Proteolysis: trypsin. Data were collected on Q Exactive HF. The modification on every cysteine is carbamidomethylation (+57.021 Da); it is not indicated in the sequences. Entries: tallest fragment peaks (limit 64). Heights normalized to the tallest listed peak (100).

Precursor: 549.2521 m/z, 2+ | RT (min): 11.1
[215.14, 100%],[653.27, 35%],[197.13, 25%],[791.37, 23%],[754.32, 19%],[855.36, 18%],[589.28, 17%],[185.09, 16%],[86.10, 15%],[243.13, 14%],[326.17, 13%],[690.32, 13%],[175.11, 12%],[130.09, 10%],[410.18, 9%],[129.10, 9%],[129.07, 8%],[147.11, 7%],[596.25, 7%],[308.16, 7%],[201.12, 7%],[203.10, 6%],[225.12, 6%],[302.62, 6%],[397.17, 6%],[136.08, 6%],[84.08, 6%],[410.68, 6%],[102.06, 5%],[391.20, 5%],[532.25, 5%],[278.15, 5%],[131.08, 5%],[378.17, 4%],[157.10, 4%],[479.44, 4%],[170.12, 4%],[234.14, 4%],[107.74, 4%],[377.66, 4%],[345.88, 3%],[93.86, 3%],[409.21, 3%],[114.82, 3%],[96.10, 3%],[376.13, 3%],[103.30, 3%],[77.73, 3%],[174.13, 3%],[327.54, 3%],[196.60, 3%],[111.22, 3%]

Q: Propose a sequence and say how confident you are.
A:
1) EITTGGM(ox)NMK - 95%

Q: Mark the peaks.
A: 215.14 (a2) | 653.27 (y6) | 791.37 (y8-64) | 754.32 (y7) | 855.36 (y8) | 589.28 (y6-64) | 185.09 (internal-TT-18) | 86.10 (L/I immonium) | 243.13 (b2) | 326.17 (b3-18) | 690.32 (y7-64) | 175.11 (internal-TT-28) | 130.09 (y1-17) | 129.10 (y1-18) | 147.11 (y1) | 596.25 (y5) | 203.10 (internal-TT) | 225.12 (b2-18) | 84.08 (K-17 immonium) | 102.06 (a1) | 532.25 (y5-64) | 278.15 (y2) | 377.66 (y7(2+)) | 376.13 (internal-GGM(ox)N)

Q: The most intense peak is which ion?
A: At m/z 215.14: a2, corresponding to the first 2 residues (EI), charge 1+, minus CO.

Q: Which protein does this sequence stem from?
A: Uncharacterized protein (ASPBRDRAFT_191808, A0A1L9UV60), residues 137 to 146.

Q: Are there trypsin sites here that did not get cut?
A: Count: 0.